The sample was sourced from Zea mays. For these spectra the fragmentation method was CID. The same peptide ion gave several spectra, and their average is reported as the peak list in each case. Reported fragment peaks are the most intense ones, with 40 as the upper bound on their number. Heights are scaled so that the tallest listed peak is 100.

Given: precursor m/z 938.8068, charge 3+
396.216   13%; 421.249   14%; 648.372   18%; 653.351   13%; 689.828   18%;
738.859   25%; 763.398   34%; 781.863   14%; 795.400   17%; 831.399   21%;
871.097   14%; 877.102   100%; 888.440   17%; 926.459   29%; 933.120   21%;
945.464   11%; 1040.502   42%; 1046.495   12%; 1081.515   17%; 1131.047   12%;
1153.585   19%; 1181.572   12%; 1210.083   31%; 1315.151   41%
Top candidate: GQPLGTVAAVDHASEEVLNYDQVFVR, probability 0.90
Mods: none
Intensity explained: 80%
Backbone bonds with an ion: 12 of 25
Ions assigned:
  877.102 y24+++
  1040.502 y8
  1315.151 y24++
  763.398 y6
  1210.083 y22++
  926.459 y7
  933.120 precursor-NH3+++
  831.399 b17++
  1153.585 y9
  648.372 y5
  1081.515 y19++
  421.249 y3
  781.863 b16++
  396.216 b4
  653.351 b7
  1131.047 y20++
  1181.572 y21++